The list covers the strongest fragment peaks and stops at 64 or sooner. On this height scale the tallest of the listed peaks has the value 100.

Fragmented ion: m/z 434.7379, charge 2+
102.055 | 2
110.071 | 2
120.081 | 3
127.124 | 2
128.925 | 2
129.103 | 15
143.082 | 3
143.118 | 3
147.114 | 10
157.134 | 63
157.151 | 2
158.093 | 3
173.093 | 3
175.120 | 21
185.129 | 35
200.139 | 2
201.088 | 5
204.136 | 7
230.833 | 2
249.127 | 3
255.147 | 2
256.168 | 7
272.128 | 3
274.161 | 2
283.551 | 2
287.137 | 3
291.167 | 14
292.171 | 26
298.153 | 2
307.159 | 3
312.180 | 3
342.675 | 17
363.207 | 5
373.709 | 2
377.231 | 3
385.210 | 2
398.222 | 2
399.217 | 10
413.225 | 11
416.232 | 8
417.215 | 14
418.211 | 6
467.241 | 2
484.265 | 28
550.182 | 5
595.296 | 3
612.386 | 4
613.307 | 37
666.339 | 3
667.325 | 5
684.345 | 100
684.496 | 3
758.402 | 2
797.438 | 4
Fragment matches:
102.06  E immonium
110.07  H immonium
157.13  a2
158.09  y1-NH3
173.09  int. AT
175.12  y1
185.13  b2
201.09  int. AE
256.17  b3
298.15  y5-H2O++
307.16  y5++
312.18  y2
342.68  y6++
385.21  b4
399.22  y7++
413.23  y3
467.24  y4-NH3
484.27  y4
595.30  y5-H2O
613.31  y5
666.34  y6-H2O
667.33  y6-NH3
684.35  y6
797.44  y7
Interpretation: ALAEATHR
Reliability: 0.99
Formula: C36H61N13O12
Theoretical neutral mass: 867.4563 Da
Error: +5.7 ppm
Share of listed intensity explained: 70%
Backbone bonds with an ion: 7 of 7
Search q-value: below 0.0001
Protein: NAD-dependent epimerase/dehydratase (DVU_2932, Q727C3)
Position in protein: 99-106
Protein's organism: Nitratidesulfovibrio vulgaris
Observed mass: 867.461 Da

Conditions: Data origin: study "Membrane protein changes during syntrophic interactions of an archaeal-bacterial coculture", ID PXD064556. Species listed for the study: Nitratidesulfovibrio vulgaris str. Hildenborough and Methanococcus maripaludis S2. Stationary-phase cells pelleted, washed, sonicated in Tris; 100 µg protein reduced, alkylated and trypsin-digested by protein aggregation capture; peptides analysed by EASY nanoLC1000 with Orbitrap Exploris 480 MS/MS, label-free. Experimental condition: material: whole cells; medium: CCMA medium, anaerobic, 37 °C; time: stationary phase. Digestion was done with trypsin. MS/MS on Orbitrap Exploris 480, fragmentation by HCD.